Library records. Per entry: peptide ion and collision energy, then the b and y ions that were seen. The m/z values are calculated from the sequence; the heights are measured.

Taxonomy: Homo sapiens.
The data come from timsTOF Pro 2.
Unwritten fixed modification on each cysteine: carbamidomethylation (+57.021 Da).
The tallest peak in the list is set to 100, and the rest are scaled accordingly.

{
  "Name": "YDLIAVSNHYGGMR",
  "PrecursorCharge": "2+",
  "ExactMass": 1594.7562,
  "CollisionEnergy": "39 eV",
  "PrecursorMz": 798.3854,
  "msms": [[279.0975,70,"b2"],[363.1809,50,"y3"],[392.1816,81,"b3"],[505.2657,66,"b4"],[576.3028,34,"b5"],[675.3712,100,"b6"],[720.3246,19,"y6"],[834.3676,56,"y7"],[921.3995,53,"y8"],[1013.5051,50,"b9"],[1020.4680,66,"y9"],[1091.5051,61,"y10"]]
}

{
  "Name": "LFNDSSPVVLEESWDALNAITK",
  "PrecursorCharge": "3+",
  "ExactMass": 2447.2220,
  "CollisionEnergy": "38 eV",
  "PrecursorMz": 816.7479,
  "msms": [[248.1605,34,"y2"],[361.2445,21,"y3"],[375.2027,37,"b3"],[432.2816,42,"y4"],[490.2296,100,"b4"],[516.2797,28,"y9^2"],[546.3246,52,"y5"],[577.2617,38,"b5"],[659.4086,52,"y6"],[664.2937,79,"b6"],[730.4457,65,"y7"],[745.3803,62,"y13^2"],[761.3464,33,"b7"],[845.4727,91,"y8"],[860.4149,84,"b8"],[892.9751,42,"y16^2"],[959.4833,60,"b9"],[1031.5520,42,"y9"],[1072.5674,17,"b10"],[1118.5841,40,"y10"],[1201.6100,16,"b11"],[1247.6266,32,"y11"],[1330.6525,19,"b12"],[1376.6692,12,"y12"],[1489.7533,46,"y13"],[1687.8901,6,"y15"]]
}

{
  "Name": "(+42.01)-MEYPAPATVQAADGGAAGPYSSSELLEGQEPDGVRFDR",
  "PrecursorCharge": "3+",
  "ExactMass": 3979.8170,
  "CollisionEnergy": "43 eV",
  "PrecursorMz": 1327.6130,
  "msms": [[303.1009,50,"b2"],[466.1642,84,"b3"],[563.2170,20,"b4"],[593.3154,69,"y4"],[634.2542,100,"b5"],[638.3074,77,"y11^2"],[702.8287,55,"y12^2"],[759.3708,75,"y13^2"],[1010.9822,50,"y18^2"],[1169.5509,86,"y21^2"],[1272.5929,55,"b12"],[1297.6095,62,"y25^2"],[1490.1893,39,"y29^2"],[1539.7236,11,"y30^2"]]
}

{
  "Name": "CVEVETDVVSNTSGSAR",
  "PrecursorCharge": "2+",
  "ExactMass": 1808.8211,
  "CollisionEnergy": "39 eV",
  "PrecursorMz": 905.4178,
  "msms": [[260.1064,48,"b2"],[333.1881,65,"y3"],[389.1489,100,"b3"],[390.2096,59,"y4"],[477.2416,60,"y5"],[488.2173,53,"b4"],[578.2892,79,"y6"],[617.2599,49,"b5"],[692.3322,56,"y7"],[718.3076,22,"b6"],[779.3642,93,"y8"],[833.3345,58,"b7"],[878.4326,44,"y9"],[932.4030,25,"b8"],[977.5010,57,"y10"],[1031.4714,50,"b9"],[1092.5280,50,"y11"],[1118.5034,39,"b10"],[1193.5757,21,"y12"],[1322.6183,65,"y13"],[1421.6866,26,"y14"],[1550.7292,8,"y15"]]
}

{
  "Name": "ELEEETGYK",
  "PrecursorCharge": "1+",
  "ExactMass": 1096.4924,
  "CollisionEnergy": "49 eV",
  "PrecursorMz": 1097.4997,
  "msms": [[367.1976,84,"y3"],[468.2453,89,"y4"],[726.3304,57,"y6"],[731.3094,32,"b6"],[788.3309,100,"b7"],[855.3730,86,"y7"],[951.3942,36,"b8"],[968.4571,25,"y8"]]
}

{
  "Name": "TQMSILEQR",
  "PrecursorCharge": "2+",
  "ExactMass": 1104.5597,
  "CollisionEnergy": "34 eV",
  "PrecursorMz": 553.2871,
  "msms": [[230.1135,100,"b2"],[303.1775,57,"y2"],[545.3042,5,"y4"],[658.3882,26,"y5"],[745.4203,21,"y6"],[876.4608,32,"y7"]]
}